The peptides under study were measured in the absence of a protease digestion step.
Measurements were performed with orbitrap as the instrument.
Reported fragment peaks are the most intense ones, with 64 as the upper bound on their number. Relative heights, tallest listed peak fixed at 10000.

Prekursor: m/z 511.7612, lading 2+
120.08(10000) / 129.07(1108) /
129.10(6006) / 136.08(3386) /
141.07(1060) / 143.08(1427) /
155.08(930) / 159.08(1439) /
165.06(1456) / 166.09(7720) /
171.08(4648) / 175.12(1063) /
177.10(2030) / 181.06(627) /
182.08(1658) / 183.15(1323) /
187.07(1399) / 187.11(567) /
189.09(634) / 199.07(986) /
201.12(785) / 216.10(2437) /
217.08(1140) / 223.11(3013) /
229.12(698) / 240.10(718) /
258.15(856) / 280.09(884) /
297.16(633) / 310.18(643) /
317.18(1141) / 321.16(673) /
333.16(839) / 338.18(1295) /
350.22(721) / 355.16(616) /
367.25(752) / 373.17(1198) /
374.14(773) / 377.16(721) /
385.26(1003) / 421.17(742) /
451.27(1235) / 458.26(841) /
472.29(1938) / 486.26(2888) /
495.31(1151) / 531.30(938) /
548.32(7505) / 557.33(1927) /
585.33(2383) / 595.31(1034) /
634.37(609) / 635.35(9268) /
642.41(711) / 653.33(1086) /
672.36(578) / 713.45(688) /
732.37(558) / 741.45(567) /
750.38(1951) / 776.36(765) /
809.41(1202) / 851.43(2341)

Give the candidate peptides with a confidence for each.
1. KEDLVSQGF, probability 0.99

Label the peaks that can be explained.
166.09 is y1; 223.11 is y2; 258.15 is b2; 373.17 is b3; 486.26 is b4; 585.33 is b5; 672.36 is b6; 333.16 is y3-H2O; 421.17 is y4-NH3; 355.16 is b3-H2O; 458.26 is a4; 557.33 is a5; 120.08 is imm. F